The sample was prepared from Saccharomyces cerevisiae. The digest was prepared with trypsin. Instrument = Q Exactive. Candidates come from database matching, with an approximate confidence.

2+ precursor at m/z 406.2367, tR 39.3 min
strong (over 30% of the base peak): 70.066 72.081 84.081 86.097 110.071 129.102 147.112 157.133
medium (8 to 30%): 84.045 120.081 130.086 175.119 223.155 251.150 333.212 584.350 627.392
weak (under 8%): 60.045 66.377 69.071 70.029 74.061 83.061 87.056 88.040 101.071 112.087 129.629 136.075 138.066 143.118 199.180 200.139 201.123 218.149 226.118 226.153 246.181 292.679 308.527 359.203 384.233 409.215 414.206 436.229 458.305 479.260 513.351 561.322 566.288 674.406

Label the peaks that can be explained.
| m/z | ion |
|---|---|
| 147.11 | y1 |
| 246.18 | y2 |
| 333.21 | y3 |
| 561.32 | y5 |
| 674.41 | y6 |
| 251.15 | b2 |
| 479.26 | b4 |
| 566.29 | b5 |
| 129.10 | y1-H2O |
| 130.09 | y1-NH3 |
| 223.16 | a2 |
| 60.05 | imm S |
| 72.08 | imm V |
| 84.08 | imm K-NH3 |
| 86.10 | imm L/I |
| 88.04 | imm D |
| 110.07 | imm H |

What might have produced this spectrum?
HLIDSVK (99%)

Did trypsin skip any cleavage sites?
No site was missed.